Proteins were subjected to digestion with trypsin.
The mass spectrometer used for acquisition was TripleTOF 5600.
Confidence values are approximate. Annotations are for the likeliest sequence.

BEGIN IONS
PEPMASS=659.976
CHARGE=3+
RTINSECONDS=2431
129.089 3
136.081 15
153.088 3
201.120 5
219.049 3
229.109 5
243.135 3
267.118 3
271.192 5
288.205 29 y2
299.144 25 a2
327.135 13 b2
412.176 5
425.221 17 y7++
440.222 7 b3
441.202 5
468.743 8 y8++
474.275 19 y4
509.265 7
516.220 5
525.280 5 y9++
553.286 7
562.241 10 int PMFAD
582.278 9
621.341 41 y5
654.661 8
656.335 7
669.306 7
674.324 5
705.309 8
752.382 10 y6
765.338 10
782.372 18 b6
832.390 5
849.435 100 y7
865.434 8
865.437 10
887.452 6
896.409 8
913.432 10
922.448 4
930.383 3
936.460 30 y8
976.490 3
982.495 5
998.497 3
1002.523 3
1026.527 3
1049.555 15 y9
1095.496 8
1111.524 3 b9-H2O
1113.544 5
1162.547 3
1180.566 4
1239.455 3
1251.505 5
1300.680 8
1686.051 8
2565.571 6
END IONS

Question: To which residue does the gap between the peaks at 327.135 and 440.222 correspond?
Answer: Peak-to-peak difference 113.087; matches leucine or isoleucine (L/I), residue mass 113.084.

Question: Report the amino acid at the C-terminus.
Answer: That is arginine (R).

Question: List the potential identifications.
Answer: {"YYLINDM[+15.9949]LSPMFADLR": "very high"}